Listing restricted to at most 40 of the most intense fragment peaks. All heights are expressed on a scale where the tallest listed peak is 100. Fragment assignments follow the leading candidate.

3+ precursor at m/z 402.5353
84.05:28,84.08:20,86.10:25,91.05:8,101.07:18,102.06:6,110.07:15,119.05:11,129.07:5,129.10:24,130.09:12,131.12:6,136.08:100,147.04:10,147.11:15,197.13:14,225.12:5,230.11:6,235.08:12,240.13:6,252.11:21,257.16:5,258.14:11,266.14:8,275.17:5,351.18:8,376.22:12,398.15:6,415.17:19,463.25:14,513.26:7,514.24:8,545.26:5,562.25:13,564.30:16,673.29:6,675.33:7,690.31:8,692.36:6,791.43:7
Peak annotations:
147.11,y1
275.17,y2
376.22,y3
463.25,y4
564.30,y5
692.36,y6
791.43,y7
415.17,b3
514.24,b4
129.10,y1-H2O
130.09,y1-NH3
257.16,y2-H2O
258.14,y2-NH3
675.33,y6-NH3
513.26,y9-NH3(2+)
398.15,b3-NH3
230.11,int(QT)
252.11,int(NH)
351.18,int(NHV)
84.05,imm Q-NH3
84.08,imm K-NH3
101.07,imm Q
110.07,imm H
136.08,imm Y
Likeliest peptide: YNHVQTSTQK (very high)
PTMs: none; Molecular formula: C51H80N16O18; Monoisotopic mass: 1204.5836 Da; Cleavages seen: 7 of 9; Observed mass: 1204.584 Da; Residues the ladder does not order: Y1-H3

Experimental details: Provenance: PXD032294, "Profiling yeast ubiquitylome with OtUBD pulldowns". The analysed material came from Saccharomyces cerevisiae. Experimental condition: material: whole cell lysate, affinity pulldown eluate; medium: YPD; time: mid-exponential phase. Proteolytic enzyme: trypsin. Data acquired on Q Exactive.